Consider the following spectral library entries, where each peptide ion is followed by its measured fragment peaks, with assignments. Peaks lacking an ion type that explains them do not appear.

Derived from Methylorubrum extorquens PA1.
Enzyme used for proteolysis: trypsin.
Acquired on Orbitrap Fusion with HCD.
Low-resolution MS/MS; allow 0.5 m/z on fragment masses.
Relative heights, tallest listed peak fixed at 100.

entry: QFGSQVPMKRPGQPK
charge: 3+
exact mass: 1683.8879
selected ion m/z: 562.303
• 129.1 / 16% [y1-H2O+]
• 147.1 / 7% [y1+]
• 244.2 / 14% [y2+]
• 259.1 / 5% [b2-NH3+]
• 403.2 / 5% [b4-NH3+]
• 519.6 / 67% [y9++ or y14+++]
• 530.2 / 7% [b5-H2O+]
• 556.6 / 100% [p-H2O+++]
• 677.1 / 8% [y12++]
• 705.4 / 20% [y13++]
• 1038.7 / 13% [y9+]
Assignment confidence: 0.99

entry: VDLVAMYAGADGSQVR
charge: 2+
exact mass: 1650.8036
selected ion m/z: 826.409
• 175.1 / 16% [y1+]
• 187.2 / 15% [a2+]
• 215.2 / 27% [b2+]
• 300.3 / 9% [a3+]
• 328.1 / 86% [b3+]
• 399.2 / 43% [a4+]
• 427.2 / 15% [b4+]
• 489.5 / 8% [y4+]
• 498.4 / 23% [b5+]
• 499.3 / 8% [b5+ iso1]
• 546.3 / 39% [y5+]
• 547.1 / 15% [y5+ iso1]
• 629.5 / 9% [b6+]
• 661.2 / 28% [y6+]
• 662.4 / 12% [y6+ iso1]
• 732.5 / 15% [y7+]
• 764.3 / 8% [a7+]
• 789.4 / 100% [y8+]
• 792.5 / 10% [b7+]
• 860.5 / 95% [y9+]
• 861.7 / 8% [y9+ iso1]
• 1023.5 / 69% [y10+]
• 1024.5 / 19% [y10+ iso1]
• 1154.6 / 23% [y11+]
• 1155.7 / 8% [y11+ iso1]
• 1225.7 / 29% [y12+]
Assignment confidence: 0.99

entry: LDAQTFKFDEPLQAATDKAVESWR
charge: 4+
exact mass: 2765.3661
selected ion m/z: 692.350
• 120.2 / 30% [F immonium]
• 229.1 / 45% [b2+]
• 438.3 / 16% [y7++]
• 577.4 / 27% [y4+]
• 581.9 / 37% [y10++]
• 617.4 / 81% [y11++]
• 672.5 / 54% [y12-H2O++]
• 681.3 / 100% [y12++]
• 738.3 / 16% [y13++]
• 747.5 / 26% [y6+]
• 780.7 / 34% [y20+++]
• 786.8 / 63% [y14++]
• 847.1 / 76% [y22+++]
• 875.5 / 22% [y7+]
• 885.5 / 94% [y23+++]
• 908.8 / 36% [y16++]
• 982.4 / 33% [y17++]
• 990.6 / 24% [y8+]
• 1091.6 / 23% [y9+]
• 1119.9 / 28% [y19++]
Assignment confidence: 0.99

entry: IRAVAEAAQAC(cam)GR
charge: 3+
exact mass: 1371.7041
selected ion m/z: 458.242
• 175.2 / 19% [y1+]
• 232.2 / 20% [y2+]
• 270.2 / 13% [b2+]
• 356.5 / 17% [b7++]
• 375.2 / 14% [y3-NH3+]
• 392.1 / 26% [y3+ or b8++]
• 446.3 / 14% [y4-NH3+]
• 463.2 / 100% [y4+]
• 511.4 / 24% [b5+]
• 574.3 / 29% [y5-NH3+]
• 575.3 / 13% [y5-NH3+ iso1]
• 591.3 / 61% [y5+]
• 592.3 / 14% [y5+ iso1]
• 640.4 / 76% [b6+]
• 641.3 / 18% [b6+ iso1]
• 662.3 / 20% [y6+]
• 711.5 / 81% [b7+]
• 712.5 / 21% [b7+ iso1]
• 782.5 / 22% [b8+]
Assignment confidence: 0.99

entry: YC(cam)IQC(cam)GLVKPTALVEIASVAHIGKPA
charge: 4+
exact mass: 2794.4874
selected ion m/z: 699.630
• 136.1 / 62% [Y immonium]
• 187.0 / 100% [y2+]
• 324.1 / 65% [b2+]
• 437.0 / 27% [b3+]
• 492.8 / 37% [y15+++]
• 526.4 / 56% [y16+++]
• 693.3 / 66% [y7+]
• 744.6 / 33% [y22+++]
• 792.6 / 40% [y8+]
• 824.9 / 74% [y24+++]
• 878.4 / 54% [y25+++ or b7-NH3+]
• 950.5 / 63% [y10+]
• 951.5 / 34% [y10+ iso1]
• 1063.5 / 28% [y11+]
Assignment confidence: 0.99